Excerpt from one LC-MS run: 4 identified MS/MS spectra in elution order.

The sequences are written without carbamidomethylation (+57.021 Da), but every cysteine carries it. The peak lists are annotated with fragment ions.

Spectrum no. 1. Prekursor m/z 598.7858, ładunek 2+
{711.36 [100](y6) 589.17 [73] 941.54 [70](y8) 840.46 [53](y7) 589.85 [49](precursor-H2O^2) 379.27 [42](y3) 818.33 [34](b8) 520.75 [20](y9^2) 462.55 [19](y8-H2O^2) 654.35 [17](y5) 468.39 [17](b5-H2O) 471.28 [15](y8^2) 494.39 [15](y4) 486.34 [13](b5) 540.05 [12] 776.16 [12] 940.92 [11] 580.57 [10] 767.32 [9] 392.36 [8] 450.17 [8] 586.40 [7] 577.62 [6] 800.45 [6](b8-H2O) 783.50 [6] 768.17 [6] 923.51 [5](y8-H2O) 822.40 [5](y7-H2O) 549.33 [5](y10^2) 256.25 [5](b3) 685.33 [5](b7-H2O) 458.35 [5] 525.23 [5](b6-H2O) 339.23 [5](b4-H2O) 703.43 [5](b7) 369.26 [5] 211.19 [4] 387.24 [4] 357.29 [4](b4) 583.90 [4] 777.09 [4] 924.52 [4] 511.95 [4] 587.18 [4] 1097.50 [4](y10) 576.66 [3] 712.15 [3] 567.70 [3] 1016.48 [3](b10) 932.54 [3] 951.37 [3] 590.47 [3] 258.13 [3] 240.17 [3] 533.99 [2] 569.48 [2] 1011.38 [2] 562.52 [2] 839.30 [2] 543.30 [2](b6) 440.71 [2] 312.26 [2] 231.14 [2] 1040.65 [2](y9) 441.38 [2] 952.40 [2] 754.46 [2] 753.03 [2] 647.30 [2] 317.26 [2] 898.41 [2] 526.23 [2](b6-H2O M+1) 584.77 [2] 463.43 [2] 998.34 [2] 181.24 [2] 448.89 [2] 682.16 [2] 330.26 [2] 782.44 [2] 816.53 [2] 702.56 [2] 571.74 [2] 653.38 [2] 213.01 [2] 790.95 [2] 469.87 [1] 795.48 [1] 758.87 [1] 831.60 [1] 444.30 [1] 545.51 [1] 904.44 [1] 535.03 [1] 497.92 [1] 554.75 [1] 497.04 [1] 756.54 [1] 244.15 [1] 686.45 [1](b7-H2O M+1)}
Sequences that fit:
#1 VGVTEGCDPTR[Label:13C(6)] - 99%
Modifications: a heavy SILAC label on R11; Protein's organism: Mus musculus

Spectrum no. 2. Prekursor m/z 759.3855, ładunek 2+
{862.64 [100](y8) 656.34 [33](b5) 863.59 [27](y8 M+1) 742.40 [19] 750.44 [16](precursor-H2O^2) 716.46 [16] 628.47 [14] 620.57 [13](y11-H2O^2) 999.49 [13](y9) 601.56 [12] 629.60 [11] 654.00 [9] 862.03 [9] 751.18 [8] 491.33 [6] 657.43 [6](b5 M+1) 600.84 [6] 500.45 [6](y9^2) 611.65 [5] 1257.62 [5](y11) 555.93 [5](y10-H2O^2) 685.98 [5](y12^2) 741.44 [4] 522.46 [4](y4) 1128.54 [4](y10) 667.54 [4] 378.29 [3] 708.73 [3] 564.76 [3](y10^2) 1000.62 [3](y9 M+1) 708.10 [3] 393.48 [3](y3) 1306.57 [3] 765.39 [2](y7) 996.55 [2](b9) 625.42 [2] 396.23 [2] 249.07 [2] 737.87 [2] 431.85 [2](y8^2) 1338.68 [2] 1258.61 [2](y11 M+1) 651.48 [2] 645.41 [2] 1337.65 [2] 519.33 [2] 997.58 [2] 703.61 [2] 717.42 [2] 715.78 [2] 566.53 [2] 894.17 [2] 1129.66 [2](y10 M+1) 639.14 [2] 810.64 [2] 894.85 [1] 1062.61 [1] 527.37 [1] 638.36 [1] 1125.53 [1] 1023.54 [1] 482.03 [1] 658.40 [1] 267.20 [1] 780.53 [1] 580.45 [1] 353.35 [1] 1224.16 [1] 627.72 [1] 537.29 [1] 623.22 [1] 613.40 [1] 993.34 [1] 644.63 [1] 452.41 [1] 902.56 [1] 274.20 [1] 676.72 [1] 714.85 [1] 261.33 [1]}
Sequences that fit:
#1 FLEEHPGGEEVLR[Label:13C(6)] - 99%
Modifications: a heavy SILAC label on R13; Protein's organism: Mus musculus

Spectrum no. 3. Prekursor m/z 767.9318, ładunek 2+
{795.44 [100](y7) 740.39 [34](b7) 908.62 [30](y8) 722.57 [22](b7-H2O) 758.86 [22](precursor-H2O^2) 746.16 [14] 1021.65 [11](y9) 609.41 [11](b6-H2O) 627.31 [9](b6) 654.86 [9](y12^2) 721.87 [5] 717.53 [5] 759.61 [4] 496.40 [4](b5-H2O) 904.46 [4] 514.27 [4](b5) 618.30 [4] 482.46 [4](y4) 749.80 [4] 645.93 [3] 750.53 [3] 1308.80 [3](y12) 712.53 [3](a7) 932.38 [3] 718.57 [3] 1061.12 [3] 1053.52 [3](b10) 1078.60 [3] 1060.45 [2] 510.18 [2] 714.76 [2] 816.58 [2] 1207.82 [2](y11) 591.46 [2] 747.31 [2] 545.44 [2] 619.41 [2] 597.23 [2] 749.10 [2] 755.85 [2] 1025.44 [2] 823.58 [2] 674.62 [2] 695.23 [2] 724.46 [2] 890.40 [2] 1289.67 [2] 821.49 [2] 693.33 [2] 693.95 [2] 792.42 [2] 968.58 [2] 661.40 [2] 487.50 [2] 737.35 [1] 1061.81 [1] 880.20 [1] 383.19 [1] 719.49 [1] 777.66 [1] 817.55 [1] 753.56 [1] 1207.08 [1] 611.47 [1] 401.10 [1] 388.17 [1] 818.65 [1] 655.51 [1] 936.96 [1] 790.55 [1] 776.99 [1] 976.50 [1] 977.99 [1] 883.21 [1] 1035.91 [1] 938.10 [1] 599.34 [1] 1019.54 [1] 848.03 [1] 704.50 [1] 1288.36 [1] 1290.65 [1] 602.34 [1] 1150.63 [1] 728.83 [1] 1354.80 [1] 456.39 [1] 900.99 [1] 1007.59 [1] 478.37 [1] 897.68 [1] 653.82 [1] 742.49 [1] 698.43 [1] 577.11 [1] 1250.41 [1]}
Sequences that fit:
#1 LLTGELLPTDGMIR[Label:13C(6)] - 99%
Modifications: a heavy SILAC label on R14; Protein's organism: Mus musculus

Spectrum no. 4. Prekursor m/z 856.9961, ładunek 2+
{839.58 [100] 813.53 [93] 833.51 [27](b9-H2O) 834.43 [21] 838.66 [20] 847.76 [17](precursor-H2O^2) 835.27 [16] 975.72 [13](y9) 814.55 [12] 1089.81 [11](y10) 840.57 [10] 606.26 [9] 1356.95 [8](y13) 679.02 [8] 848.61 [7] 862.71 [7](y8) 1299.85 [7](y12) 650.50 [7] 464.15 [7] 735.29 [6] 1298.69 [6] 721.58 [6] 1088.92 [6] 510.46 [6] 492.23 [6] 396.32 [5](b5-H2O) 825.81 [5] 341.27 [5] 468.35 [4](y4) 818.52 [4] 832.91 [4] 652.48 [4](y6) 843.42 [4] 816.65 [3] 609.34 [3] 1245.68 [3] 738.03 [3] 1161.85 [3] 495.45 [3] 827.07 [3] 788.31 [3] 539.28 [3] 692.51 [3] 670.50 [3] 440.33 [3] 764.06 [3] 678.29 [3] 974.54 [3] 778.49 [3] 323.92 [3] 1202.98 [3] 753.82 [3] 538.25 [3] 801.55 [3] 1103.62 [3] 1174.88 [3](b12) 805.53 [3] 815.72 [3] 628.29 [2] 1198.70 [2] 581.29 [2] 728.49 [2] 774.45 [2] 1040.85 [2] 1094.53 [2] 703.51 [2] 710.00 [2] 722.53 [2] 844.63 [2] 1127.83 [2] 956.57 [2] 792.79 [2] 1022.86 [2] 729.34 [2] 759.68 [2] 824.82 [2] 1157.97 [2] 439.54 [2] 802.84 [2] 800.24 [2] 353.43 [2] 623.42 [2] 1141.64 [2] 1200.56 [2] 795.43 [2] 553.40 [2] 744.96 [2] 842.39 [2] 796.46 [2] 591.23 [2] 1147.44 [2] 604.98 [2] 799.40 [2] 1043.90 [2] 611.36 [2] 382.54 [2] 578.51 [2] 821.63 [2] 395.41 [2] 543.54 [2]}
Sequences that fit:
#1 EGGLGPLNIPLLADVTK[Label:13C(6)] - 99%
Modifications: a heavy SILAC label on K17; Protein's organism: Mus musculus

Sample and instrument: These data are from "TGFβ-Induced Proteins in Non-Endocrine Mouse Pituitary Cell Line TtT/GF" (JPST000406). The sample comes from Mus musculus. Experimental condition: strain: TtT/GF; material: cultured cells; silac mix: vehicle (light) and TGFβ (heavy); fraction: fraction 3. Peptides were produced with trypsin as the protease. These spectra were measured on LTQ Orbitrap. The fragment scans are low resolution (about ±0.5 m/z).